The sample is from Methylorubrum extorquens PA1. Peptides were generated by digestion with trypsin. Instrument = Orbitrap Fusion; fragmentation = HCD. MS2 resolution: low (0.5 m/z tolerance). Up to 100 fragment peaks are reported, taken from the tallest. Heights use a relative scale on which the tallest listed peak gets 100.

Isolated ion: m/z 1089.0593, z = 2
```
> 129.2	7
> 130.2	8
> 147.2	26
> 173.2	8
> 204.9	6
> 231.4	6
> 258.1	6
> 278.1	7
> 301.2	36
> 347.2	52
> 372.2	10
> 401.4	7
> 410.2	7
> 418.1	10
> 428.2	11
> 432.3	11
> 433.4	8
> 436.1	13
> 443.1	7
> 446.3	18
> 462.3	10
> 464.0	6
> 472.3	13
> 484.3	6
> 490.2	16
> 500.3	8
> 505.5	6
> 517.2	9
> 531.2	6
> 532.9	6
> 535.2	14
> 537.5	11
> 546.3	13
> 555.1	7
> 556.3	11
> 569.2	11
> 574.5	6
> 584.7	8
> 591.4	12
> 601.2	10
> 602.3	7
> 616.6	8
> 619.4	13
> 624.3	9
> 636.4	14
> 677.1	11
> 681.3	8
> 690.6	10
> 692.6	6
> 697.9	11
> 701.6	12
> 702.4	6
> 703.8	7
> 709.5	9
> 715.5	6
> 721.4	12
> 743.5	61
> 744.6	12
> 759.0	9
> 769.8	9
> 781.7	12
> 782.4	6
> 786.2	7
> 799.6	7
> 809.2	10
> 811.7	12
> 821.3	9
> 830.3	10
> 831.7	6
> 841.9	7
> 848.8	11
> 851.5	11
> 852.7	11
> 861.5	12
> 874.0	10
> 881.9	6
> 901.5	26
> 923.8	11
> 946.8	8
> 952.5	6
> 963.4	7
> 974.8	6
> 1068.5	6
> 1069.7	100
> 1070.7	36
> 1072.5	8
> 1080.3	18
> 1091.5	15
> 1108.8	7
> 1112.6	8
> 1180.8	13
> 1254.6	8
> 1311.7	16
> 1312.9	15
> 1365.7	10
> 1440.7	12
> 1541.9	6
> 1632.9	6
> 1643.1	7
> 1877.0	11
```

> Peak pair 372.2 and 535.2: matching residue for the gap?
Gap 163.0: tyrosine (Y), residue mass 163.1.

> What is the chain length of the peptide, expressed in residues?
It has 21 residues.

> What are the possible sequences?
  SAVNYTTENQPAGTPTVVSIK | very high

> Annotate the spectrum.
y1-18 = 129.2, y1 = 147.2, b3 = 258.1, y3 = 347.2, b4 = 372.2, y4-18 = 428.2, y4 = 446.3, b5-18 = 517.2, b5 = 535.2, b6-17 = 619.4, b6 = 636.4, y7 = 743.5, y7 iso1 = 744.6, y9 = 901.5, a9 = 952.5, b9-17 = 963.4, y11 = 1069.7, y11 iso1 = 1070.7, parent-18^2 = 1080.3, b10-17 = 1091.5, y13 = 1311.7, y14 = 1440.7, y15 = 1541.9, b16 = 1632.9